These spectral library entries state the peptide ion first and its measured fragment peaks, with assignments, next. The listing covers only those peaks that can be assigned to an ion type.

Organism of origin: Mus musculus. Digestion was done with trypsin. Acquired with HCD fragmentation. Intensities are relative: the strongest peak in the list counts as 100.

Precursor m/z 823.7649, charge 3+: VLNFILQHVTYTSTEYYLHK
185.164	100	a2
213.159	53	b2
284.170	28	y2
327.202	40	b3
723.381	22	y5
750.399	27	b13-NH3++
821.394	22	y13++
941.975	19	y15++
953.480	22	y7
998.515	23	y16++
1040.508	35	y8
1129.076	43	y18++
1141.556	34	y9
1304.616	31	y10
1405.671	51	y11
1504.740	23	y12
Certainty: 99%

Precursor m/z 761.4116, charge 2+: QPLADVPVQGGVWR
157.133	4	int LA-CO
158.091	3	y1-NH3
159.091	6	W immonium
169.133	6	int VP-CO
175.119	26	y1
185.128	7	int LA
187.070	5	int AD
197.128	11	int VP
208.108	19	b2-H2O
209.091	4	b2-NH3
226.118	4	b2
300.155	25	int LAD
322.176	9	b3-NH3
325.188	3	int PVQ
339.201	5	b3
393.212	13	b4-NH3
449.746	8	y8++
507.257	12	b5-H2O
508.240	39	b5-NH3
574.308	11	y5
606.318	5	b6-H2O
607.304	4	b6-NH3
685.334	3	y6-NH3
702.368	10	y6
752.407	95	p-H2O++
898.488	100	y8
997.562	19	y9
1112.588	16	y10
1183.618	11	y11
1296.705	12	y12
Certainty: 99%

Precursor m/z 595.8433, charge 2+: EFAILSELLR
84.045	6	E-H2O immonium
86.097	100	L/I immonium
102.055	9	a1
120.081	36	F immonium
157.133	8	int AI-CO
173.128	12	int LS-CO
175.119	24	y1
183.111	3	int LS-H2O
185.128	8	int AI
199.180	10	int IL-CO
201.123	17	int LS
227.174	9	int IL
249.123	31	a2
259.106	6	b2-H2O
271.176	3	y2-NH3
277.118	19	b2
288.202	6	y2
296.195	8	int ILS-H2O
314.206	7	int ILS
330.145	8	b3-H2O
348.153	15	b3
401.283	5	y3
443.231	4	b4-H2O
530.325	3	y4
617.360	33	y5
730.443	56	y6
843.530	14	y7
914.565	16	y8
Certainty: 99%

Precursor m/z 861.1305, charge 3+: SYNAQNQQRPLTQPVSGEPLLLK
223.107	64	a2
251.103	24	b2
260.196	11	y2
294.181	11	int PLT-H2O
312.191	22	int PLT
314.146	8	int NAQ
324.228	7	int PLL
365.145	27	b3
373.280	8	y3
436.182	22	b4
470.224	9	int PVSGE
526.821	18	y10++
583.417	40	y5
769.487	15	y7
824.496	17	y15++
856.514	51	y8
880.009	6	y16-NH3++
888.523	17	y16++
944.039	7	y17-NH3++
952.562	14	y17++
955.590	11	y9
1001.068	9	y18-NH3++
1009.574	44	y18++
1052.636	100	y10
1065.089	15	y19-NH3++
1090.503	22	b9
1109.125	27	y20++
1163.648	8	y11-NH3
1166.149	20	y21++
1300.644	6	b11
1401.683	7	b12
1491.885	7	y14
1529.748	14	b13
Certainty: 99%

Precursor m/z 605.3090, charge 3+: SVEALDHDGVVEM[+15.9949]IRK
129.102	32	y1-H2O
130.086	15	y1-NH3
147.113	23	y1
159.113	100	a2
169.097	4	b2-H2O
187.107	29	b2
303.213	4	y2
316.149	8	b3
563.333	4	y4
568.310	6	y10-CH4SO++
597.290	6	b6-H2O
600.313	13	y10++
625.826	4	y11-CH4SO++
628.377	5	y5-CH4SO
657.823	7	y11++
658.324	7	y11++ 13C
692.376	10	y5
714.366	8	y12++
749.885	16	y13++
782.410	17	y14-CH4SO++
791.442	9	y6
805.401	17	y14-H2O++
814.408	35	y14++
883.530	4	y8-CH4SO
947.533	11	y8
998.556	5	y9-CH4SO
1023.471	4	b10
1062.561	10	y9
Certainty: 99%